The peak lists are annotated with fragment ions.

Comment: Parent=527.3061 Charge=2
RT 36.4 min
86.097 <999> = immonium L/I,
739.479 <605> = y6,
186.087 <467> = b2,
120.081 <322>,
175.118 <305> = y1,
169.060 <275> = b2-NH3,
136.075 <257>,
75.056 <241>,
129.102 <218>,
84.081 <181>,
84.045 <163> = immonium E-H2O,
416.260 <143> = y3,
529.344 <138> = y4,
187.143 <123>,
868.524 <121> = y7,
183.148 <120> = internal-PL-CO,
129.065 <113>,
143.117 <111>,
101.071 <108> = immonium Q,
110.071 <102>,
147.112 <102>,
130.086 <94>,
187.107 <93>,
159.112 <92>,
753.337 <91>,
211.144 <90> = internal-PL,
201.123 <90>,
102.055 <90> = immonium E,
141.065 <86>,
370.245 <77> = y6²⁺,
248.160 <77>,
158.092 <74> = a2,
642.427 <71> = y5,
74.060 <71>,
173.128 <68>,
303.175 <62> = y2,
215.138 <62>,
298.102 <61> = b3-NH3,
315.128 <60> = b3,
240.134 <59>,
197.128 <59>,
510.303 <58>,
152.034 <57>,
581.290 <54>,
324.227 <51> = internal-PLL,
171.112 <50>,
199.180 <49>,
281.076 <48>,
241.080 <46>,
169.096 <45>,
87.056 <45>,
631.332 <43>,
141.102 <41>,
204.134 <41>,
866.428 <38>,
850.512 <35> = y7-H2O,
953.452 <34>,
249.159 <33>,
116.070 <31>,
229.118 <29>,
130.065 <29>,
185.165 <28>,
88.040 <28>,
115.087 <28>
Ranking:
- GQEPLLLQR (prob. 99%)
PTMs: none
Theoretical neutral mass: 1052.5978 Da
Precursor mass error: -0.2 ppm
Matched intensity: 54%
From protein: aspartyl aminopeptidase (PHATRDRAFT_27719, B7G0H5)
Protein positions: 252-260
Species: Phaeodactylum tricornutum
Neutral mass: 1052.598 Da

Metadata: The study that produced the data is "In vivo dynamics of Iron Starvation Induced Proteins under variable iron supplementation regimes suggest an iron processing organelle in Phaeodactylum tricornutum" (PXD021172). The analysed material came from Phaeodactylum tricornutum. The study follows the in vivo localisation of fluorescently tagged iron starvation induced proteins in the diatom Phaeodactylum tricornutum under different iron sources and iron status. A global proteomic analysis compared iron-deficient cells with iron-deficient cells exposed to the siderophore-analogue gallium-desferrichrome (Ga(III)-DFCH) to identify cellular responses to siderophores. Conditions of this sample: material: cells. Digestion: trypsin. The mass spectrometer used for acquisition was Q Exactive Plus.